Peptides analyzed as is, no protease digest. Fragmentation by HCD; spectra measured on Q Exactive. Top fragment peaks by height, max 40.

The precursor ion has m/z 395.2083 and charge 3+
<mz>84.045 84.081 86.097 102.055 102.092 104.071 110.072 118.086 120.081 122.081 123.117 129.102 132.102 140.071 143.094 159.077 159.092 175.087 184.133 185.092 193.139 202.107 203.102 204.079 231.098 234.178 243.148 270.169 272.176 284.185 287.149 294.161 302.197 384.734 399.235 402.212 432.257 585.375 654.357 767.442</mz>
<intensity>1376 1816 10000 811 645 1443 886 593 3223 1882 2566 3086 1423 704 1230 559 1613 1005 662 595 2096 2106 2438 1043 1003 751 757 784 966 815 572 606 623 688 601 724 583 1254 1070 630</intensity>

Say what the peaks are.
118.086 y1 +V, 270.169 y5++, 654.357 y6 +D, 767.442 y7 +L, 231.098 b2 +TE, 203.102 a2, 84.045 imm E-H2O, 84.081 imm K-NH3, 86.097 imm L/I, 102.055 imm E, 110.072 imm H, 159.092 imm W

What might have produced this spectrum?
1. TEWLDGKHVV - very high

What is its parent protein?
Peptidyl-prolyl cis-trans isomerase A (PPIA, P62937), residues 119 to 128.